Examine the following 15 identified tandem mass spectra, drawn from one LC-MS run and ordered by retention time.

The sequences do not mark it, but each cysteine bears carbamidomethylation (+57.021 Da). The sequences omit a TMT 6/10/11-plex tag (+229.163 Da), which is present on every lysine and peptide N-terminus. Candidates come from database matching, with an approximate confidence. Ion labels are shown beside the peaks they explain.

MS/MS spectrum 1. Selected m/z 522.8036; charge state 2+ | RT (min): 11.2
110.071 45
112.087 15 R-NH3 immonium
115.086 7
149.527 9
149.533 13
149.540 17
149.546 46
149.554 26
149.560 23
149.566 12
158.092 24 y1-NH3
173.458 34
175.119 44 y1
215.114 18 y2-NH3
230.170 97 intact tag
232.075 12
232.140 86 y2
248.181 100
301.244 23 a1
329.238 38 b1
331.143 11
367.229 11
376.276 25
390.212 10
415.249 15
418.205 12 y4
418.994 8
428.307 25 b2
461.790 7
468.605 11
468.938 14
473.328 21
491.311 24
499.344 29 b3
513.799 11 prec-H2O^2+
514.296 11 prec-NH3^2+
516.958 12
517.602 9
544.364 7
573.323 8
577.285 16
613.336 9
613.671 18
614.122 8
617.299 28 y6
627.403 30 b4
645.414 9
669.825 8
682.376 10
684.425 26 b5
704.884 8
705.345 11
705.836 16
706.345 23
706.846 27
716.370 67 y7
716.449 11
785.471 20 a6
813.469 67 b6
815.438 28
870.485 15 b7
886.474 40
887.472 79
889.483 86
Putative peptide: VVAQGEGR (confidence 99%)
Mods: only the fixed ones | Chemical formula: C41[13C]4H78N13[15N]O14 | Calculated monoisotopic mass: 1043.5926 Da | Explained intensity: 42%

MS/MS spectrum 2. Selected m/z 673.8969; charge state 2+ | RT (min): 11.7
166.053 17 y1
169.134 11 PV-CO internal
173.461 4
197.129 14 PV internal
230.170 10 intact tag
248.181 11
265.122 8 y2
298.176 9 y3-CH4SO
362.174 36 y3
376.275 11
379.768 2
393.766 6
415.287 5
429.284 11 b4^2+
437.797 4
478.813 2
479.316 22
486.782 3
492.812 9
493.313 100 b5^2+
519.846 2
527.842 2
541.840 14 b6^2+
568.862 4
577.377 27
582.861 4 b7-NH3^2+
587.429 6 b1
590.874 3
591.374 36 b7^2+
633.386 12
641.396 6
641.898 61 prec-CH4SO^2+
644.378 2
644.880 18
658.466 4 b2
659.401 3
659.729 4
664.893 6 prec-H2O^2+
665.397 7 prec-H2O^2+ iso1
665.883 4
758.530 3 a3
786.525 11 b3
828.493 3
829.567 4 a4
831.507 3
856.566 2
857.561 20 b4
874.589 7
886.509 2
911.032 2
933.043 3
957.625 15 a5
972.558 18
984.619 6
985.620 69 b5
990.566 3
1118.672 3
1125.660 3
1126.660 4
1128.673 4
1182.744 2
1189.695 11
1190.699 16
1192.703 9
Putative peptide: KAQAQPVM[Oxidation] (confidence 99%)
Mods: oxidation on M8 | Chemical formula: C53[13C]8H105N13[15N]2O16S | Calculated monoisotopic mass: 1345.7794 Da | Explained intensity: 64%

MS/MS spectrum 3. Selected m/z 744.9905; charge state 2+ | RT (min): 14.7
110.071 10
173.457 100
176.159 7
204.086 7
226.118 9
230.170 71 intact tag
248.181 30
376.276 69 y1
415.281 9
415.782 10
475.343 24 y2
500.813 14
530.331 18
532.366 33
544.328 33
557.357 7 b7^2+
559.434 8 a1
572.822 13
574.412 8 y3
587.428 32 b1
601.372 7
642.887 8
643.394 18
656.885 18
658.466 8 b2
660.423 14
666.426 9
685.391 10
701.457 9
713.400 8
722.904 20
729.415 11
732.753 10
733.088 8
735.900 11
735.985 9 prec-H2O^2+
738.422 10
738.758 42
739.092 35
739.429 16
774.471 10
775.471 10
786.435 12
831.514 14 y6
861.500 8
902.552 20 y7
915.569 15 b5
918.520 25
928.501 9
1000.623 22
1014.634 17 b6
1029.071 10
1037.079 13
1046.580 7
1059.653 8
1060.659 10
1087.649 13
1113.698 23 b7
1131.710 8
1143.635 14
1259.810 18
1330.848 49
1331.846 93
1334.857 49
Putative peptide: KAGAEVVK (confidence 99%)
Mods: only the fixed ones | Chemical formula: C59[13C]12H124N13[15N]3O17 | Calculated monoisotopic mass: 1487.9644 Da | Explained intensity: 26%

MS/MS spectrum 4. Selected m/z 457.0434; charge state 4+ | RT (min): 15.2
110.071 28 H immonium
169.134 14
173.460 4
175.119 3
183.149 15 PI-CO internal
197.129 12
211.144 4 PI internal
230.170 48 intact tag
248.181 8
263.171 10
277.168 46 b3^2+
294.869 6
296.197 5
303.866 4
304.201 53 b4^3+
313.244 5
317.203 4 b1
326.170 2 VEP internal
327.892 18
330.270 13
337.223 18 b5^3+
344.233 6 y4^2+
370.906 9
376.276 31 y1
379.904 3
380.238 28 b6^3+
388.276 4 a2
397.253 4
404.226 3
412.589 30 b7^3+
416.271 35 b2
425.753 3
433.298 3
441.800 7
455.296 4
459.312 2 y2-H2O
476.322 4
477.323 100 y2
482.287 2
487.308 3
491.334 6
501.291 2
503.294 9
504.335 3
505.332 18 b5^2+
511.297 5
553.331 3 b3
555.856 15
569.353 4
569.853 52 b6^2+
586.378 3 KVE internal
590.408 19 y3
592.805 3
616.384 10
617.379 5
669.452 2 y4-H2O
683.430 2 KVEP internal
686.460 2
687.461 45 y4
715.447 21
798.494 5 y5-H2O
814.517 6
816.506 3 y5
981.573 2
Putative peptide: SVHKVEPITK (confidence 99%)
Mods: only the fixed ones | Chemical formula: C75[13C]12H148N17[15N]3O21 | Calculated monoisotopic mass: 1824.1442 Da | Explained intensity: 72%

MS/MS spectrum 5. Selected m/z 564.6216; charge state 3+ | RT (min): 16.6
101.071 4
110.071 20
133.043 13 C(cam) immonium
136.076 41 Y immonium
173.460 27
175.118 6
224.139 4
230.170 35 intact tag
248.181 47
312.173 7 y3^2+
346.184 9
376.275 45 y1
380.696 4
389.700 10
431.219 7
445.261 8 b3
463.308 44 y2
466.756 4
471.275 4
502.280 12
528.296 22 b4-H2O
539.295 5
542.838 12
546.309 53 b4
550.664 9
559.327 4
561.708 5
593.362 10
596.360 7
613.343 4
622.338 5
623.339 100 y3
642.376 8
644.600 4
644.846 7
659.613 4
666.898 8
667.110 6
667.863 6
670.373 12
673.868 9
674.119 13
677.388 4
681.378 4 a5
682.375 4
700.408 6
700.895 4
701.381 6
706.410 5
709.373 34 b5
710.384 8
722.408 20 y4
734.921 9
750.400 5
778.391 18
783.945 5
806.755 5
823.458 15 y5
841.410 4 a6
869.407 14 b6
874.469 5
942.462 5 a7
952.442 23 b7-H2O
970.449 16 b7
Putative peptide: GSATYCTVCSK (confidence 99%)
Mods: only the fixed ones | Chemical formula: C65[13C]8H120N16[15N]2O23S2 | Calculated monoisotopic mass: 1690.8424 Da | Explained intensity: 57%

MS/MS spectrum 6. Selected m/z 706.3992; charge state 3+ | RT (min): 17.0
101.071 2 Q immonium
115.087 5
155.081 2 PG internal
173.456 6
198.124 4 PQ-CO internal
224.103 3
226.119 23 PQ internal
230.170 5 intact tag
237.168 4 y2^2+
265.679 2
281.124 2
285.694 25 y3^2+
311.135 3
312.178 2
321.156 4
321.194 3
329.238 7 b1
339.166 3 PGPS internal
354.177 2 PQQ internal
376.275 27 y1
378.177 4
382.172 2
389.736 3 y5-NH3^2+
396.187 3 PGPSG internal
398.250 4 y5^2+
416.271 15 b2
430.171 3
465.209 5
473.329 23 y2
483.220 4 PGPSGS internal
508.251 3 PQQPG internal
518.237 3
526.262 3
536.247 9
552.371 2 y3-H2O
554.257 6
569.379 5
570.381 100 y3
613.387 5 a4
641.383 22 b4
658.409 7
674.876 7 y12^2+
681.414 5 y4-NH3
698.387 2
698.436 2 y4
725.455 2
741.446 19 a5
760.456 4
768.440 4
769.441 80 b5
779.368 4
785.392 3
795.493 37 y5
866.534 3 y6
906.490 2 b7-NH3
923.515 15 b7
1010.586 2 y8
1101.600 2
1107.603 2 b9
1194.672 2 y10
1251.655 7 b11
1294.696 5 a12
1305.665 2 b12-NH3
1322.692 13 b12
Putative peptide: VSPQQPGPSGSAPQPPK (confidence 99%)
Mods: only the fixed ones | Chemical formula: C88[13C]8H155N23[15N]2O28 | Calculated monoisotopic mass: 2116.1682 Da | Explained intensity: 84%

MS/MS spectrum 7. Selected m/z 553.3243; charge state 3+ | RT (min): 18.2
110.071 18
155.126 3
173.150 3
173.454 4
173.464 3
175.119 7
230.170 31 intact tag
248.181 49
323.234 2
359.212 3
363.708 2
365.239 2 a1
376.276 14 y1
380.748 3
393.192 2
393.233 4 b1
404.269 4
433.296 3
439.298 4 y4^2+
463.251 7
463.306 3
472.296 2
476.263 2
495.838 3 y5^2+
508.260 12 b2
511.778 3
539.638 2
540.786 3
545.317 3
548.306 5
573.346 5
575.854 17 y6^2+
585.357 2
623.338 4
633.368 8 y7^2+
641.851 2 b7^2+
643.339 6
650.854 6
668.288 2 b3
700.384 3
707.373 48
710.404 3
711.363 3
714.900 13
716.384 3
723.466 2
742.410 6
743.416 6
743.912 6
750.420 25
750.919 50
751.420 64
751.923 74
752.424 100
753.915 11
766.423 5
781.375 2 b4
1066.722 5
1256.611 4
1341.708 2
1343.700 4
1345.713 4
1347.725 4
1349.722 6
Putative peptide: YDCLGSKK (confidence 90%)
Mods: only the fixed ones | Chemical formula: C65[13C]12H127N14[15N]3O20S | Calculated monoisotopic mass: 1656.9478 Da | Explained intensity: 14%

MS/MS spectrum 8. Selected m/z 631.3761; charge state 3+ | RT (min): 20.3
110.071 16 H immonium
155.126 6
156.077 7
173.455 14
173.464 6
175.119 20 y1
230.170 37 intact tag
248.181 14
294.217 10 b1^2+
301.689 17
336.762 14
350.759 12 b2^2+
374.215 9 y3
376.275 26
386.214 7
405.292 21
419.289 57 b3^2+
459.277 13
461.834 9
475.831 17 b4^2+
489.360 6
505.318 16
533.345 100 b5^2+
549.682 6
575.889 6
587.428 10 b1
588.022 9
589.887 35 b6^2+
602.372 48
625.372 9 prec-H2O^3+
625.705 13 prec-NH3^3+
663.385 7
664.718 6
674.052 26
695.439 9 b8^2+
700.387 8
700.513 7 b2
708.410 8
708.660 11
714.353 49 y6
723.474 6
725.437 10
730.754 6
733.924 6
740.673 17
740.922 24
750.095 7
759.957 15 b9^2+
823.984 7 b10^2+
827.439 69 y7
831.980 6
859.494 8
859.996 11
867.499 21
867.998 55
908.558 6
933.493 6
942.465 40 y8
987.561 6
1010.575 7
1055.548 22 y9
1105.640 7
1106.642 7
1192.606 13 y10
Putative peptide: KIHIDLPNEQAR (confidence 99%)
Mods: only the fixed ones | Chemical formula: C78[13C]8H144N22[15N]2O23 | Calculated monoisotopic mass: 1891.1045 Da | Explained intensity: 52%

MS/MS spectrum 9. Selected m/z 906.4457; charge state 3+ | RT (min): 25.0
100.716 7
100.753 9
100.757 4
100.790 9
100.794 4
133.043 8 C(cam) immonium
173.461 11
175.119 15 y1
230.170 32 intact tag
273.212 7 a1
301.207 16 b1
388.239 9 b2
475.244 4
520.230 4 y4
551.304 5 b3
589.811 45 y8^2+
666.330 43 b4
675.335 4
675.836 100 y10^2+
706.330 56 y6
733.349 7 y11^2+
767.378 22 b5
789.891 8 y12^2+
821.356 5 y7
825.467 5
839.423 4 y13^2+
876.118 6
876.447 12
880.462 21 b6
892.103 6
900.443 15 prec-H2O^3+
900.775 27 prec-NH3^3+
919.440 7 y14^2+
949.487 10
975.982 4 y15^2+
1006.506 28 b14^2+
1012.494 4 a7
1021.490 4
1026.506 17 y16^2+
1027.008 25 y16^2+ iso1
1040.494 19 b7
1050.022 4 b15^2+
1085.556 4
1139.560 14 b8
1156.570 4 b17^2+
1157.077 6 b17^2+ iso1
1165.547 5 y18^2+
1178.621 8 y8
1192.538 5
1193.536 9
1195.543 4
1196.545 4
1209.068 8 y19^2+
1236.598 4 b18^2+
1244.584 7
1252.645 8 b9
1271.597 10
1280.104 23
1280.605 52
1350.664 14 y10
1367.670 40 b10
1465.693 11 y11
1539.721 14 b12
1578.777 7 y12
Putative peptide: ASYDTLCVLDGDKDSVNCAR (confidence 99%)
Mods: only the fixed ones | Chemical formula: C107[13C]8H187N29[15N]2O40S2 | Calculated monoisotopic mass: 2716.3202 Da | Explained intensity: 76%

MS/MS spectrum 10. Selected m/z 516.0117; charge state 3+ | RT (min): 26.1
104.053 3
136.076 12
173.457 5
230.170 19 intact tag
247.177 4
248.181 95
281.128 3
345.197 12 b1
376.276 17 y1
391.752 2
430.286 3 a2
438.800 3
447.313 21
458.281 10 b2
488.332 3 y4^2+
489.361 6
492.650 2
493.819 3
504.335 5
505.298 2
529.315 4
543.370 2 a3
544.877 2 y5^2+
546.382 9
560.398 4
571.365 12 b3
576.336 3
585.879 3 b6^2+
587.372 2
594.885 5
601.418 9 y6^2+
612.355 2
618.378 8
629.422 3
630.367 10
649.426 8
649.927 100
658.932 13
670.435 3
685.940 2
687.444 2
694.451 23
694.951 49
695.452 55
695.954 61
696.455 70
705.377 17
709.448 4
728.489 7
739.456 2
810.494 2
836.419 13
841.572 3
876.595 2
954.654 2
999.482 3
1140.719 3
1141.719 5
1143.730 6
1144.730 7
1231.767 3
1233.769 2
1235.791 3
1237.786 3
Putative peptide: DILLEKK (confidence 85%) or none of these (confidence 15%)
Mods: only the fixed ones | Chemical formula: C63[13C]12H131N12[15N]3O18 | Calculated monoisotopic mass: 1545.0110 Da | Explained intensity: 12%
Likely co-fragmented peptide: QFAEMYVAK (3+, m/z 515.62): 447.313 -> y2 | 505.298 -> b2 | 546.382 -> y3 | 576.336 -> b3 | 705.377 -> b4 | 709.448 -> y4 | 836.419 -> b5 | 999.482 -> b6

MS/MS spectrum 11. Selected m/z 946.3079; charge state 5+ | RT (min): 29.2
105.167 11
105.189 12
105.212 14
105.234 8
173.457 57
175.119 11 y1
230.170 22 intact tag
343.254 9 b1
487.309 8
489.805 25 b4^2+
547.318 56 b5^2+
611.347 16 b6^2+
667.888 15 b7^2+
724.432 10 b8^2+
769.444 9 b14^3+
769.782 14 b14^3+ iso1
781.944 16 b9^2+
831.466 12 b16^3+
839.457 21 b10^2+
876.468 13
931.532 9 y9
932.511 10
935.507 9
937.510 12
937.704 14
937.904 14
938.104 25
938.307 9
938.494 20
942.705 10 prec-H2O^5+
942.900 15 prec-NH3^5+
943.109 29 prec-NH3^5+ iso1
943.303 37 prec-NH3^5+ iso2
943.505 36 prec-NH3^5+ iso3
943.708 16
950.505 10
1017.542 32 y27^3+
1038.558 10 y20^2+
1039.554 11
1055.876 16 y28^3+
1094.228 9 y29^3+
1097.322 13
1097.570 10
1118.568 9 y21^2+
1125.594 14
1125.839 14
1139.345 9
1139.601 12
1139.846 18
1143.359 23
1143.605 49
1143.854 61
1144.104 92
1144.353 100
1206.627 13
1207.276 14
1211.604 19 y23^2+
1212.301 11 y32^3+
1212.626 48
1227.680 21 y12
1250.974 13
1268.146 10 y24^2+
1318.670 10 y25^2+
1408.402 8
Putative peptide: LYKDDQLLDDGKTLGECGFTSQTARPQAPATVGLAFR (confidence 90%)
Mods: only the fixed ones | Chemical formula: C200[13C]12H339N52[15N]3O64S | Calculated monoisotopic mass: 4726.4997 Da | Explained intensity: 40%

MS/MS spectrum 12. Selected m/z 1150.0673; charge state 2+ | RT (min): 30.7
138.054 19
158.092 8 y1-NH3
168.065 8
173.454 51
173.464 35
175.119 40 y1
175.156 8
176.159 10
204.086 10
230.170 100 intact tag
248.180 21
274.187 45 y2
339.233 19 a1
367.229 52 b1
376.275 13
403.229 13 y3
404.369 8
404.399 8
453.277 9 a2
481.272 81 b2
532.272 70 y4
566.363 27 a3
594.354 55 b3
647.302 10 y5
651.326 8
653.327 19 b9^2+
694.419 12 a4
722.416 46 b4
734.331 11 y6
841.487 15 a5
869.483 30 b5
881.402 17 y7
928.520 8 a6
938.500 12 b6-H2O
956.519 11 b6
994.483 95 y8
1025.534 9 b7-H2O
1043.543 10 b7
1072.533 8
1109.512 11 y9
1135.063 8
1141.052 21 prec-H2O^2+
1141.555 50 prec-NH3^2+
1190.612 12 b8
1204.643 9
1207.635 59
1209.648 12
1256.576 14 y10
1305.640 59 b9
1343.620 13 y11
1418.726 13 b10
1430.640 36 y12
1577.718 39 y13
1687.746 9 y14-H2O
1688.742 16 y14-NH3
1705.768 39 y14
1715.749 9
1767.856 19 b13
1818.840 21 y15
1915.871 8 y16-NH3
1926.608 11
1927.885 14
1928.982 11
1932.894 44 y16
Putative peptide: HNIQFSSFDIFSDEEVR (confidence 99%)
Mods: only the fixed ones | Chemical formula: C100[13C]4H152N25[15N]O33 | Calculated monoisotopic mass: 2298.1120 Da | Explained intensity: 79%

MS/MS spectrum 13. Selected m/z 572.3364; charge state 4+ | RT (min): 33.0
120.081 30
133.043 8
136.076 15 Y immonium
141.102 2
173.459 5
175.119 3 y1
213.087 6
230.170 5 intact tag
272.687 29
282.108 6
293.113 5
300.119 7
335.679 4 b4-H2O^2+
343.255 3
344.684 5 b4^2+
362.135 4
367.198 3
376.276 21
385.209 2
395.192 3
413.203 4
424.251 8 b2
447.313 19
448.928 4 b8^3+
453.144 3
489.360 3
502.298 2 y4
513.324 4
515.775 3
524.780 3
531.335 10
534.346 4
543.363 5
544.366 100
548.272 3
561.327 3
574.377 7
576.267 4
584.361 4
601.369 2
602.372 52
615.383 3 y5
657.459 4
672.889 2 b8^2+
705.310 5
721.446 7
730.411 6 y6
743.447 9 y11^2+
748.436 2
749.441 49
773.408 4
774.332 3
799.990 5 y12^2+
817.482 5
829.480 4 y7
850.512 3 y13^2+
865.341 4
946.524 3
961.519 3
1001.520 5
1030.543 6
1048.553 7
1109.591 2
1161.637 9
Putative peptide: GHYTIGKEIVDLVLDR (confidence 90%)
Mods: only the fixed ones | Chemical formula: C98[13C]8H174N24[15N]2O29 | Calculated monoisotopic mass: 2285.3149 Da | Explained intensity: 14%

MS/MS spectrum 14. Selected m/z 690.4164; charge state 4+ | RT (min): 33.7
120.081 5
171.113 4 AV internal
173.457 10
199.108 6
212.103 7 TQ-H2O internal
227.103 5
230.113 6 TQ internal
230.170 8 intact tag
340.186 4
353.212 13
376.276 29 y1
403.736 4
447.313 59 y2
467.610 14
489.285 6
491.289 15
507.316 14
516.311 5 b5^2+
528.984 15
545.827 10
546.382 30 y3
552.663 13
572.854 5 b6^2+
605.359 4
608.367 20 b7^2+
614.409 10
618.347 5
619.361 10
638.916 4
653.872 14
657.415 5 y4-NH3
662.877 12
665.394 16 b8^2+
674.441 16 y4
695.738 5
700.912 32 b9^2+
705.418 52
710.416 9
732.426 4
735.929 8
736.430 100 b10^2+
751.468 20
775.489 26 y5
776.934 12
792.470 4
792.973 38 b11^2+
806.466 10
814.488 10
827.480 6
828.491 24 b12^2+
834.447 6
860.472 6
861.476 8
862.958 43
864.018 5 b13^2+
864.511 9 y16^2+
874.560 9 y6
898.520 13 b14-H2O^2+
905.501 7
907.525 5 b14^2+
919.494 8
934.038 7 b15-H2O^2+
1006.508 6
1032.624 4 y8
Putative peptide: SKLEDIANAALAASAVTQVAK (confidence 99%)
Mods: only the fixed ones | Chemical formula: C113[13C]12H215N28[15N]3O37 | Calculated monoisotopic mass: 2757.6209 Da | Explained intensity: 54%

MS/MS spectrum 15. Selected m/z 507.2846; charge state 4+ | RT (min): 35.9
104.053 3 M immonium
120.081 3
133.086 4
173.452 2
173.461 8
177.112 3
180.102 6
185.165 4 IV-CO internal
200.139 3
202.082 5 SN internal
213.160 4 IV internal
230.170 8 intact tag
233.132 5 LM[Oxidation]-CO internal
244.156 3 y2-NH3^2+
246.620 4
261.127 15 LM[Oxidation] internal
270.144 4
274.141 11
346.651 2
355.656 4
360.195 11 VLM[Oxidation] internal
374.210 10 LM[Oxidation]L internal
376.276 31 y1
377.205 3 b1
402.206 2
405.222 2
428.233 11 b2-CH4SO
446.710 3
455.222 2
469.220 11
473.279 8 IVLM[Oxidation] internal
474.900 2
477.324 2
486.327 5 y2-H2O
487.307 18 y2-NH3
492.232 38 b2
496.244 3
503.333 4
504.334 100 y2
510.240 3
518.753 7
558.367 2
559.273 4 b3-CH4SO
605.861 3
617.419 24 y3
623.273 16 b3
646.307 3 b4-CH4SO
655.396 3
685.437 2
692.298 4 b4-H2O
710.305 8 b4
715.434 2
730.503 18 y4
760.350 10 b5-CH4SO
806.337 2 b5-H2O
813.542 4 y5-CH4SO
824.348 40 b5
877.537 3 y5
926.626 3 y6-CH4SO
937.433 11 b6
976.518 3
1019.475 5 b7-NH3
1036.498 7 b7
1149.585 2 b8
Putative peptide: M[Oxidation]DMSNIVLM[Oxidation]LIQK (confidence 99%)
Mods: oxidation on M1 and oxidation on M9 | Chemical formula: C82[13C]8H158N18[15N]2O25S3 | Calculated monoisotopic mass: 2025.1078 Da | Explained intensity: 80%

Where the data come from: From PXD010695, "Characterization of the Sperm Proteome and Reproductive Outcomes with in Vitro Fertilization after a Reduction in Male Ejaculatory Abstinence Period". The sample analysed here came from Homo sapiens. Conditions of this sample: material: sperm from semen; clinical group: normal. enzyme=trypsin. Precursors were fragmented using HCD; instrument: Orbitrap Fusion.